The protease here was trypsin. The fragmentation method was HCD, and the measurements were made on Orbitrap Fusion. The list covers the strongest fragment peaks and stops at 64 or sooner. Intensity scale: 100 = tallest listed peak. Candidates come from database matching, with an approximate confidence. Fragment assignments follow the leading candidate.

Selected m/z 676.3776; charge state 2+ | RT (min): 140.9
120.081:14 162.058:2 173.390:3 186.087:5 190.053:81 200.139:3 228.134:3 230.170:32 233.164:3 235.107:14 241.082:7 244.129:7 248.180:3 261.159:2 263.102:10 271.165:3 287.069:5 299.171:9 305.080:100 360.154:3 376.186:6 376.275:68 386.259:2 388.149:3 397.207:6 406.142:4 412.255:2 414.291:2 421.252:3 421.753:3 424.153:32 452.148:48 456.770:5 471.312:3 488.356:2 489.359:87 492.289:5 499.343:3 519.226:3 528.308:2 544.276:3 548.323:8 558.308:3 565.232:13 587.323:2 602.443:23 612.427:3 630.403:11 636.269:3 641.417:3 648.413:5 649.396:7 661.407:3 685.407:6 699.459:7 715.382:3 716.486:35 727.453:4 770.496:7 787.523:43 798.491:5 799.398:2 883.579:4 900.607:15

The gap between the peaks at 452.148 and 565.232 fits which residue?
Observed difference: 113.084. Matching residue: leucine or isoleucine (L/I). Residue mass: 113.084.

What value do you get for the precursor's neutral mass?
1350.741 Da; that is (m/z − 1.00728) times 2.

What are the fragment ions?
- 376.275: y1
- 489.359: y2
- 602.443: y3
- 716.486: y4
- 787.523: y5
- 900.607: y6
- 190.053: b1
- 305.080: b2
- 452.148: b3
- 565.232: b4
- 636.269: b5
- 699.459: y4-NH3
- 770.496: y5-NH3
- 883.579: y6-NH3
- 241.082: b2-CH4SO
- 287.069: b2-H2O
- 388.149: b3-CH4SO
- 799.398: b7-CH4SO
- 162.058: a1
- 424.153: a3
- 186.087: internal AN
- 200.139: internal NI-CO
- 228.134: internal NI
- 233.164: internal FL-CO
- 235.107: internal DF-CO
- 261.159: internal FL
- 263.102: internal DF
- 299.171: internal LAN
- 376.186: internal DFL
- 412.255: internal LANI
- 120.081: imm F
- 230.170: cleaved tag

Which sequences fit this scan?
(ac)-M(ox)DFLANIIK(tmt), almost certain